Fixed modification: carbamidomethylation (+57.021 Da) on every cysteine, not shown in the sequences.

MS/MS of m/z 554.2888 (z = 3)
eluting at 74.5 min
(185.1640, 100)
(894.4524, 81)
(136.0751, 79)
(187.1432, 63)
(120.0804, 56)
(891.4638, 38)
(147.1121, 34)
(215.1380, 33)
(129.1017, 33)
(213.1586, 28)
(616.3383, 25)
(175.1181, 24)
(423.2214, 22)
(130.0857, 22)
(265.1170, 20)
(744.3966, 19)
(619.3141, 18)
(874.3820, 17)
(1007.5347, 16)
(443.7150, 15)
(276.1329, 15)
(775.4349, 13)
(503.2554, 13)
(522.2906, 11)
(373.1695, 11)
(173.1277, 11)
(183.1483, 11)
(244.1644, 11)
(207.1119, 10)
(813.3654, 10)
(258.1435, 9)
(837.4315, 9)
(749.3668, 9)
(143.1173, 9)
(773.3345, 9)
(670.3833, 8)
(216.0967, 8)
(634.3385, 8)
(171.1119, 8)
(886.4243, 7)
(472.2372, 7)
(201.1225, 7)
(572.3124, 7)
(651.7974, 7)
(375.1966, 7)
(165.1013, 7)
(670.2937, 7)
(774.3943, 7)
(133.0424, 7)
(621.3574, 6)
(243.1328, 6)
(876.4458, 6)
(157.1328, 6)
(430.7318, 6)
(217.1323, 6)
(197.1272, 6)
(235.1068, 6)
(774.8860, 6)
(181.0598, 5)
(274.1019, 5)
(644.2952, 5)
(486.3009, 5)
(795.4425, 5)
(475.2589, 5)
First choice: IEDRKEDPFGDVIK (strong)
Mods: none; Molecular formula: C73H117N19O25; Theoretical neutral mass: 1659.8468 Da; Mass error: -1.3 ppm; Intensity explained: 22%; Cleavages seen: 5 of 13; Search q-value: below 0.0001; Protein: RNA helicase (IFIH1, A0A671XWD1); Protein positions: 524-537; Species: Sparus aurata
Assigned peaks:
mz,ion
120.0804,Imm-F
129.1017,y1-H2O
130.0857,y1-NH3
147.1121,y1
215.1380,a2
243.1328,b2
443.7150,b7(2+)
651.7974,b11(2+)
749.3668,b13-NH3(2+)
774.3943,y13(2+)
775.4349,y7
886.4243,b7
Probably co-isolated: VLGSEVVFEK (2+, m/z 553.81): b2 213.1586, y3 423.2214, y4 522.2906, y5 621.3574, y7 837.4315, y8 894.4524, y9 1007.5347

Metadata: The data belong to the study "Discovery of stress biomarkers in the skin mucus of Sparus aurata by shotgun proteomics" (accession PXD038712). The biological source of the sample is Sparus aurata. Sample details: material: skin mucus; treatment: hypoxia. enzyme=trypsin. Acquisition was done on Q Exactive.